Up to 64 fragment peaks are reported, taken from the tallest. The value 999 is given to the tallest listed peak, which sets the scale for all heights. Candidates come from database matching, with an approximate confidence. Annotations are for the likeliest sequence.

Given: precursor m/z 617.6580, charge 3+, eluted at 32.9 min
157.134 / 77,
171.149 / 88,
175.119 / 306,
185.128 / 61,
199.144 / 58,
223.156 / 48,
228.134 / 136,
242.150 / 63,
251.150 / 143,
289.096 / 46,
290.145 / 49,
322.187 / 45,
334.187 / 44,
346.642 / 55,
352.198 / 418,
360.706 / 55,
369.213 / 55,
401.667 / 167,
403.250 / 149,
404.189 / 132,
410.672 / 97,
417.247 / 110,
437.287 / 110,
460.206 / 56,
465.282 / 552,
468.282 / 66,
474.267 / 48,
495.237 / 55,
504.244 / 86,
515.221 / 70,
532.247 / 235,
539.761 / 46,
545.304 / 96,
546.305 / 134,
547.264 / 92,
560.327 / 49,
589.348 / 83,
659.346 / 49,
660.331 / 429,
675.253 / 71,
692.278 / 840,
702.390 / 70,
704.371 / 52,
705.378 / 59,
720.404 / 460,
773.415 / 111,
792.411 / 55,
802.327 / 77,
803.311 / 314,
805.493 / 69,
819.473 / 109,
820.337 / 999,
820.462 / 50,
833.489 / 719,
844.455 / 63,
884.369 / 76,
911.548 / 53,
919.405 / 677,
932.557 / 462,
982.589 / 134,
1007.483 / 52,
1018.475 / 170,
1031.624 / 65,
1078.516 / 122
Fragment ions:
mz,ion
171.149,int VV-28
175.119,y1
199.144,int VV
223.156,int HI-28
228.134,int VQ
251.150,int HI
289.096,int QC(cam)
290.145,y2
334.187,b3-18
346.642,y5^2
352.198,b3
360.706,b7^2
369.213,int IPTG
401.667,y6-18^2
404.189,y3
410.672,y6^2
417.247,b8^2
437.287,a4
460.206,y7^2
465.282,b4
468.282,int PTGIV
515.221,y4-17
532.247,y4
675.253,y5-17
692.278,y5
702.390,b7-18
720.404,b7
802.327,y6-18
803.311,y6-17
805.493,a8
820.337,y6
833.489,b8
919.405,y7
932.557,b9
1018.475,y8
1031.624,b10
ID: ITHIPTGIVVQC(cam)QNDR (very strong)
Modifications: carbamidomethylation on C12
Formula: C78H131N25O25S
Theoretical neutral mass: 1849.9469 Da
Explained intensity: 76%
Bond coverage: 11 of 15
Protein's organism: Cupriavidus necator
Residues the ladder does not order: I1-H3, P5-G7

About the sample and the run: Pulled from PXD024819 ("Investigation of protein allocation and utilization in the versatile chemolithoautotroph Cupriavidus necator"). The sample was obtained from Cupriavidus necator H16. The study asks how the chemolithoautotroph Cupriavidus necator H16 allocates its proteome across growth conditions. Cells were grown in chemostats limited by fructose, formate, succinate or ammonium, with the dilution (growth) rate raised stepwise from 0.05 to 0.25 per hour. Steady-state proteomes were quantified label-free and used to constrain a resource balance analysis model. Sample details: strain: H16 (DSM 428); genome: GCA_000009285.2; material: whole cells; setting: chemostat steady state; medium: minimal medium, ammonium limitation (fructose carbon source); dilution rate: 0.25 per hour. The protease used was trypsin. Which instrument and fragmentation? Q Exactive HF and HCD.